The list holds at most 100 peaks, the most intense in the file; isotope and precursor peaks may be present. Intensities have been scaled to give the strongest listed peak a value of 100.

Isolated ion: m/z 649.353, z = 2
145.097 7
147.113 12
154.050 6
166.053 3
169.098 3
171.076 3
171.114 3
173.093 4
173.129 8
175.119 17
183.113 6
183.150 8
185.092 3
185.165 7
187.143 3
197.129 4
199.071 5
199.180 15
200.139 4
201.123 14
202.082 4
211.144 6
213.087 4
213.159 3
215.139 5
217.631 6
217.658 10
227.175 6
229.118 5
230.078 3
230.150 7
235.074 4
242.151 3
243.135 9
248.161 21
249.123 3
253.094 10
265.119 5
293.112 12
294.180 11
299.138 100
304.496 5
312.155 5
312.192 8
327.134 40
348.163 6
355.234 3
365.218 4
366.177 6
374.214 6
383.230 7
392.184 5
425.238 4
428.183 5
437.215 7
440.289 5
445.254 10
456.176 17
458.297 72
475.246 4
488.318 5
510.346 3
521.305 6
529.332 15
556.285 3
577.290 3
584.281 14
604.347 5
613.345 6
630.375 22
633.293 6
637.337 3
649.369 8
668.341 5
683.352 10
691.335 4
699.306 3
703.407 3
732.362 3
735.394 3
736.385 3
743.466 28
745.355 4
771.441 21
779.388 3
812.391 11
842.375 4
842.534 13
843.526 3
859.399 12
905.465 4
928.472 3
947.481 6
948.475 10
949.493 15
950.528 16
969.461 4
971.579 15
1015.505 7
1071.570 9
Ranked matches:
1. YYEVLTAPITK (prob. 99%)
Bond coverage: 7 of 10
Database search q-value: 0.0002
From protein: Pyridine nucleotide-disulfide oxidoreductase domain-containing protein 2 (PYROXD2, Q8N2H3)
Location: 219-229
Taxon: Homo sapiens
Residues whose order the peaks leave open: L5-T6, P8-I9
Ion assignments: int. TA-CO = 145.097 | y1+ = 147.113 | int. AP = 169.098 | int. TA = 173.093 | int. PI-CO = 183.150 | int. VL-CO = 185.165 | int. LT-CO = 187.143 | int. LT-H2O = 197.129 | int. EV-CO = 201.123 | int. PI = 211.144 | int. VL = 213.159 | int. LT = 215.139 | int. EV = 229.118 | y2-H2O+ = 230.150 | y2+ = 248.161 | int. YE-CO = 265.119 | int. YE = 293.112 | int. PIT-H2O = 294.180 | a2+ = 299.138 | int. PIT = 312.192 | b2+ = 327.134 | int. LTAP = 383.230 | int. YEV = 392.184 | a3+ = 428.183 | y4-H2O+ = 440.289 | b3+ = 456.176 | y4+ = 458.297 | y5+ = 529.332 | y7+ = 743.466 | y8+ = 842.534 | y9+ = 971.579

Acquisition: Sample source (organism): Homo sapiens. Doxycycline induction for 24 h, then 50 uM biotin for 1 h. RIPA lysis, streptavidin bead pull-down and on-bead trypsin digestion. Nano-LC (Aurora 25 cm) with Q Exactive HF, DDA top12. Sample conditions: material: cells; extract: streptavidin pull-down of biotinylated proteins. For digestion, trypsin was used. Acquisition was done on Q Exactive HF. These are deconvoluted peaks, so an ion of higher charge, the precursor included, can appear at its 1+ m/z.